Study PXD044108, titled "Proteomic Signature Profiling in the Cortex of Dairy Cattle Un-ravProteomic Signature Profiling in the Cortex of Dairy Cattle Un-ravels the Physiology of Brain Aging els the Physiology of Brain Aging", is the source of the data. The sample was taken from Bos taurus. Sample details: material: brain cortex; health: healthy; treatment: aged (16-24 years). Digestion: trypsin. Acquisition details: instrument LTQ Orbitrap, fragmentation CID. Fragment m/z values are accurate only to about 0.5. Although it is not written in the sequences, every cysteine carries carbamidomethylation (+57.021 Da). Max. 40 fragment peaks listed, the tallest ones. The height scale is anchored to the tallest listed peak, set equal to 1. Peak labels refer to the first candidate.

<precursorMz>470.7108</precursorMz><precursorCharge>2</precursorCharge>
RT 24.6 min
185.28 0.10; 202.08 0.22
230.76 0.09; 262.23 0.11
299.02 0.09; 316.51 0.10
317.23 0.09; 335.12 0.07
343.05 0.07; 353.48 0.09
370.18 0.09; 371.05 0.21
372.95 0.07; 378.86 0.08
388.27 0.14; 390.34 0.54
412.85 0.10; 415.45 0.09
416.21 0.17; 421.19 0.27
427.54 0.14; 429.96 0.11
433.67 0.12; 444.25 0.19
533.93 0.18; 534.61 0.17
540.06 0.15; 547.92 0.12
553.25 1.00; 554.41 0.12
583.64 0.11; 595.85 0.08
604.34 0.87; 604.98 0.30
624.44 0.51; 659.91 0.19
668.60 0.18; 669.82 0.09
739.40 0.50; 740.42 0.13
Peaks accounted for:
262.23: y2 +SR
390.34: y3 +Q
553.25: y4 +Y
624.44: y5 +A
739.40: y6 +D
427.54: y7^2 +N
202.08: b2 +SN
317.23: b3 +D
388.27: b4 +A
299.02: b3-H2O
370.18: b4-H2O or y6^2
554.41: y4 13C
740.42: y6 13C
ID: SNDAYQSR (0.99)
Precursor error: +2.6 ppm; Matched intensity: 46%; Backbone bonds with an ion: 6 of 7; Protein match: Cystatin-C (CST3, P01035); Precursor neutral mass: 939.407 Da; Stretches of unproven order: S7-R8